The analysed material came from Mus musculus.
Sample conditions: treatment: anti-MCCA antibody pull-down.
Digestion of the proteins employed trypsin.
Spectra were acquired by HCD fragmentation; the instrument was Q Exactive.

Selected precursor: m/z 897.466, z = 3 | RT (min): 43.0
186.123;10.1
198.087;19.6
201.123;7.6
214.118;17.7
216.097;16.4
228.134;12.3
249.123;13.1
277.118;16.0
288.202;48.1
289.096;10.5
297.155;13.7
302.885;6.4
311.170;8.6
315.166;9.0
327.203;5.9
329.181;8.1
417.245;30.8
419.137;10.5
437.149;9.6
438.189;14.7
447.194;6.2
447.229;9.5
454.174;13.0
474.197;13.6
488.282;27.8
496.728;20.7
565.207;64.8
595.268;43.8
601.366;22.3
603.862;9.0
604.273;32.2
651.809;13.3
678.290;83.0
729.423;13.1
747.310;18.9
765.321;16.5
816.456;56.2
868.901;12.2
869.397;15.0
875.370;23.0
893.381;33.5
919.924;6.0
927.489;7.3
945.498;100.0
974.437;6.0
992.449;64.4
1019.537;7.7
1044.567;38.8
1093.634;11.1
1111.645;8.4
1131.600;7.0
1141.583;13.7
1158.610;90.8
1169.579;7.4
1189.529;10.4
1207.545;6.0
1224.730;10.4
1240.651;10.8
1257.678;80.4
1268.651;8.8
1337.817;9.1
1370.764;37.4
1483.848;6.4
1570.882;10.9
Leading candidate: (+26.02)-YSC(+57.02)QLNQVQSLIVSVESQLAEIR, 90%
Mods: an acetaldehyde adduct on the N-terminus and carbamidomethylation on C3 | Explained intensity: 42% | Bond coverage: 13 of 22 | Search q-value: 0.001 | Measured neutral mass: 2689.376 Da
Identified fragments:
ion	m/z
a2	249.123
b2	277.118
y2	288.202
int(VQS-18)	297.155
int(QSL-18)	311.170
int(VQS)	315.166
int(QSL)	329.181
y3	417.245
b3-18	419.137
b3	437.149
y4	488.282
b4	565.207
y5	601.366
b5	678.290
y6	729.423
y7	816.456
y8-18	927.489
y8	945.498
y9	1044.567
y10	1131.600